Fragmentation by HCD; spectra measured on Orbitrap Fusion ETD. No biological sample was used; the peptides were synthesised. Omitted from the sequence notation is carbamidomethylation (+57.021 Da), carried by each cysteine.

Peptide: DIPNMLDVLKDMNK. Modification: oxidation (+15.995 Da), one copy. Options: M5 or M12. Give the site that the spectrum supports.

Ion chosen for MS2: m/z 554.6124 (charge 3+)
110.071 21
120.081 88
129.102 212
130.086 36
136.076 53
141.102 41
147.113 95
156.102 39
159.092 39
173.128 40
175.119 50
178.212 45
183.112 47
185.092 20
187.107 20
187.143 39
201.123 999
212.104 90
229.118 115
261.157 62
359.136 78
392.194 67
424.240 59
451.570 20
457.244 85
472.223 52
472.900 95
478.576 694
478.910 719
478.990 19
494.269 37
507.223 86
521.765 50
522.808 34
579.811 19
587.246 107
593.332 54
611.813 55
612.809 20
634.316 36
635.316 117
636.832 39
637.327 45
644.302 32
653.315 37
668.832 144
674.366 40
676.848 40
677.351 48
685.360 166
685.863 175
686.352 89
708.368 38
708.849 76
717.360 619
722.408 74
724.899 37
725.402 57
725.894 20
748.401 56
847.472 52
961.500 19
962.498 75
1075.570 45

Localized to M5: DIPNM(ox)LDVLKDMNK. Evidence: y4 at 507.223, b5 at 587.246 and y5 at 635.316. Fits M5. Does not fit M12.

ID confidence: 99%
Annotation:
m/z 129.102: y1-H2O
m/z 130.086: y1-NH3
m/z 147.113: y1
m/z 201.123: a2
m/z 212.104: int PN
m/z 229.118: b2
m/z 261.157: y2
m/z 359.136: int PNM(ox)
m/z 392.194: y3
m/z 424.240: y7++
m/z 472.223: int IPNM(ox)
m/z 478.576: y12+++
m/z 478.910: y12+++ 13C
m/z 507.223: y4
m/z 579.811: y10-CH4SO++
m/z 587.246: b5
m/z 611.813: y10++
m/z 635.316: y5
m/z 636.832: y11-CH4SO++
m/z 637.327: y11-CH4SO++ 13C
m/z 668.832: y11++
m/z 685.360: y12-CH4SO++
m/z 685.863: y12-CH4SO++ 13C
m/z 708.849: y12-NH3++
m/z 717.360: y12++
m/z 748.401: y6
m/z 847.472: y7
m/z 962.498: y8
m/z 1075.570: y9